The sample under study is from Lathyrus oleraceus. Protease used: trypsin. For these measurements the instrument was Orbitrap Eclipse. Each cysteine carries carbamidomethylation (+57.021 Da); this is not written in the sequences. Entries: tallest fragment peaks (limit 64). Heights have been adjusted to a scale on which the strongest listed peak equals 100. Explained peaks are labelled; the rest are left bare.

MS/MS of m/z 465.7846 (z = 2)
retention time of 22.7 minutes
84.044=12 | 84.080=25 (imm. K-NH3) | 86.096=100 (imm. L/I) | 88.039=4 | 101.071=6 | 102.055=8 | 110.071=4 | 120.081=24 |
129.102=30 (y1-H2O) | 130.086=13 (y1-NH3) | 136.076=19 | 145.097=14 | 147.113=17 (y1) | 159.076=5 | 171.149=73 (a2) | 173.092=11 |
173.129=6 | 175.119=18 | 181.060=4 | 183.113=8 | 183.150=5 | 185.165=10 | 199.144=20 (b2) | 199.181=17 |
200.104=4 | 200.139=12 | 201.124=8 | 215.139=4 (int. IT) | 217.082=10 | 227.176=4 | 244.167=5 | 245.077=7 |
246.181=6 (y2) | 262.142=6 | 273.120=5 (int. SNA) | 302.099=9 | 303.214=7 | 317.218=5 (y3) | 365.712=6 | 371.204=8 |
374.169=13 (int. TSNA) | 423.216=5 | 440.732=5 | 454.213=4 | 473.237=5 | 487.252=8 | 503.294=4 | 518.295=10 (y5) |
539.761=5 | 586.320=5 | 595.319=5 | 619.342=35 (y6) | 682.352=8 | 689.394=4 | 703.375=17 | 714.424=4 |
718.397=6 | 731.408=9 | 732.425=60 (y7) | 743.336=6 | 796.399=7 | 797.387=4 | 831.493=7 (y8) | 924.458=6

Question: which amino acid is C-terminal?
Lysine (K)

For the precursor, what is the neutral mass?
Mass (neutral) 929.555 Da, computed as (m/z − 1.00728) × 2.

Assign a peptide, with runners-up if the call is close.
VVITSNAVK
Confidence: 99%
Likely interfering peptide: ILDEGANSYEKR (3+, m/z 465.57): 175.119 (y1) | 227.176 (b2) | 303.214 (y2) | 595.319 (y4) | 682.352 (y5) | 796.399 (y6) | 924.458 (y8)